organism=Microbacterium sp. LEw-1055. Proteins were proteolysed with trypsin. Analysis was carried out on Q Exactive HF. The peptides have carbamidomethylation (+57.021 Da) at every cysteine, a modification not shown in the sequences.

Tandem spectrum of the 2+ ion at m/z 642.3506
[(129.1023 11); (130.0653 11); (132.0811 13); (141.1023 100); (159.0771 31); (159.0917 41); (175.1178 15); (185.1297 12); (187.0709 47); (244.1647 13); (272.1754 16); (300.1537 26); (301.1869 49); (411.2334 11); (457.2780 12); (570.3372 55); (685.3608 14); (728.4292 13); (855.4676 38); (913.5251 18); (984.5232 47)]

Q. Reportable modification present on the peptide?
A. No modifications to list.

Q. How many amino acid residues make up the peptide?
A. A total of 14 residues.

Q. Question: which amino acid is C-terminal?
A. Lysine (K).

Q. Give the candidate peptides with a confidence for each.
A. DALANASALGVGPK (99%)

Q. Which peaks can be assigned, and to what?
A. [(129.1023, "y1-18"), (159.0771, "a2"), (187.0709, "b2"), (244.1647, "y2"), (300.1537, "b3"), (301.1869, "y3"), (457.2780, "y5"), (728.4292, "y8")]

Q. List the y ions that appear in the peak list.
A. y2, y3, y5 and y8.

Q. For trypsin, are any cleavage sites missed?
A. None present.